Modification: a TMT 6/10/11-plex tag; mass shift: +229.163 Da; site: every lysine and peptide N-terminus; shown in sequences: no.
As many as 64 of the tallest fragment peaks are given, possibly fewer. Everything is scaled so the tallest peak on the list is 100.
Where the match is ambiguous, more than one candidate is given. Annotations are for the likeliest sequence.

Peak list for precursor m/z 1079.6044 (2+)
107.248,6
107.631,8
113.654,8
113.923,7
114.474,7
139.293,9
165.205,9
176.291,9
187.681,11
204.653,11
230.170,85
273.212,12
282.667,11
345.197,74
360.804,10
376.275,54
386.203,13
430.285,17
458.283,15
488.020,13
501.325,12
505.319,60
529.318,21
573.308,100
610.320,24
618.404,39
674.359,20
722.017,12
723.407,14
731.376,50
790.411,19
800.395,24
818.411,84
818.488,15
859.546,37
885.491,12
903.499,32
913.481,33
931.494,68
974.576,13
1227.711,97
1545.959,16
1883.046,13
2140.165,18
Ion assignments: 376.275 y1, 505.319 y2, 618.404 y3, 859.546 y5, 974.576 y6, 1227.711 y9, 345.197 b1, 458.283 b2, 573.308 b3, 674.359 b4, 731.376 b5, 818.411 b6, 931.494 b7, 800.395 b6-18, 913.481 b7-18, 430.285 a2, 790.411 a6, 903.499 a7, 610.320 internal PGVDQL, 230.170 whole tag
Proposed peptides:
1) DIDTGSIPGVDQLIEK	0.99
Modifications: only the fixed ones
Precursor error: +0.4 ppm
Matched intensity: 77%
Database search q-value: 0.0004
Precursor neutral mass: 2157.194 Da

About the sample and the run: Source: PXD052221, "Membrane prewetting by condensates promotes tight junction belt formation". This sample is of Canis lupus familiaris origin. Conditions of this sample: strain: MDCK-II. Enzymatic digestion was performed using trypsin. Acquired on Orbitrap Fusion Lumos.